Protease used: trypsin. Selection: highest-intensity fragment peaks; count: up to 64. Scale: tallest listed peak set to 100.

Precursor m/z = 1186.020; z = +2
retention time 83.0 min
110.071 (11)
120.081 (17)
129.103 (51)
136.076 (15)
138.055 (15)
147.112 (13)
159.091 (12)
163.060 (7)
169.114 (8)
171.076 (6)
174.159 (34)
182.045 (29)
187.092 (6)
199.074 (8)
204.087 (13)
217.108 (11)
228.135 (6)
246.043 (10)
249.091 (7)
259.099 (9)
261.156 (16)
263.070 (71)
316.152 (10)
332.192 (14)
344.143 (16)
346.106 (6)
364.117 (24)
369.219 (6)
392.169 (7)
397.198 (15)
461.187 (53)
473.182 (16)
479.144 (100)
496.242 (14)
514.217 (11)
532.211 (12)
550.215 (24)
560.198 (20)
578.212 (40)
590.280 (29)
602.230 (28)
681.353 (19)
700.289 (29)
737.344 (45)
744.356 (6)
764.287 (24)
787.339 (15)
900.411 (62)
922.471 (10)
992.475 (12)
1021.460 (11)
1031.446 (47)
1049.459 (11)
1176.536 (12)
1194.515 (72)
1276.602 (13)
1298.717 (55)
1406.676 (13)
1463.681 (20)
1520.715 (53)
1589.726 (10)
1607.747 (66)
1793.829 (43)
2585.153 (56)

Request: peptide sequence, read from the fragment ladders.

The precursor sits at m/z 1186.020 with charge 2+, so the neutral mass is 2370.025 Da.

Series: y; read from: C-terminus; start: water plus a proton (19.018):
y1 147.112: +128.094 = K
y2 261.156: +114.044 = N
y3 332.192: +71.036 = A
y5 590.280: +258.088 = a gap consistent with E + E
y6 737.344: +147.064 = F
y7 900.411: +163.067 = Y
y8 1031.446: +131.035 = M
y9 1194.515: +163.069 = Y
y11 1406.676: +212.161 = tentatively L/I + V, order unknown
y12 1463.681: +57.005 = G
y13 1520.715: +57.034 = G
y14 1607.747: +87.032 = S
y15 1793.829: +186.082 = W
Spacing between the final y ion and MH+: 577.20 = a gap, not read here

The b-ion series, read from the N-terminus, with a start of 1.007 (one proton):
b2 263.070: +262.063 = tentatively D + M(+15.99), or M + M, order unknown
b3 364.117: +101.047 = T
b4 479.144: +115.027 = D
b5 578.212: +99.068 = V
b6 764.287: +186.075 = W

These singly charged ions give only part of the sequence: [262.063]TDVWSGG[212.161]YMYF[258.088]ANK.

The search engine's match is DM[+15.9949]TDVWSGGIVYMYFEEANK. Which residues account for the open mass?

262.063 = DM[+15.9949] (calculated 262.062)
212.161 = IV (calculated 212.152)
258.088 = EE (calculated 258.085)
Whole peptide: calculated 2370.018 Da, measured 2370.025.

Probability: 0.99
Identified fragments: 120.081 (Imm-F) | 129.103 (y1-H2O) | 136.076 (Imm-Y) | 147.112 (y1) | 159.091 (Imm-W) | 228.135 (int. GGI) | 249.091 (int. M[+15.9949]T) | 261.156 (y2) | 263.070 (b2) | 316.152 (int. TDV) | 332.192 (y3) | 346.106 (b3-H2O) | 364.117 (b3) | 479.144 (b4) | 514.217 (b5-CH4SO) | 550.215 (a5) | 560.198 (b5-H2O) | 578.212 (b5) | 590.280 (y5) | 700.289 (b6-CH4SO) | 737.344 (y6) | 764.287 (b6) | 900.411 (y7) | 1031.446 (y8) | 1194.515 (y9) | 1406.676 (y11) | 1463.681 (y12) | 1520.715 (y13) | 1589.726 (y14-H2O) | 1607.747 (y14) | 1793.829 (y15)